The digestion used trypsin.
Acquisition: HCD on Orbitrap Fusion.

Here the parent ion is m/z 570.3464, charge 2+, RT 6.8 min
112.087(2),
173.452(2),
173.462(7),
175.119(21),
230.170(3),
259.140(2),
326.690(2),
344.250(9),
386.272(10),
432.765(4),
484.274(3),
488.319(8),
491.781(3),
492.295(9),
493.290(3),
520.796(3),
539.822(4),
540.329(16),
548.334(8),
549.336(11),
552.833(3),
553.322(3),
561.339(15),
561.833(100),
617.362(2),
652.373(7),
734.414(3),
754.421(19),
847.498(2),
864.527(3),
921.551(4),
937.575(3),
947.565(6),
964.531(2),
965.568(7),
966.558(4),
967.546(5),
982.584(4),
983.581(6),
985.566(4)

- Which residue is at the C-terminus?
  That is arginine (R).

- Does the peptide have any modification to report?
  Yes. Present: a TMT 6/10/11-plex tag on the N-terminus.

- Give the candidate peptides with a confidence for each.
  (tmt)-RHEVLTR, probability 99%

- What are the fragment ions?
  175.119	y1
488.319	y4
617.362	y5
754.421	y6
386.272	b1
652.373	b3
864.527	b5
432.765	b5(2+)
965.568	b6
259.140	y2-NH3
734.414	b4-NH3
847.498	b5-NH3
947.565	b6-H2O
937.575	a6
561.339	prec-H2O(2+)
561.833	prec-NH3(2+)
112.087	R-NH3 immonium
230.170	tag ion

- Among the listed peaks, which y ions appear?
  y1, y4, y5 and y6.

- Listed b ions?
  b1, b3, b5 and b6.

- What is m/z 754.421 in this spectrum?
  m/z 754.421 is due to y6, that is, the last 6 residues (HEVLTR), charge 1+.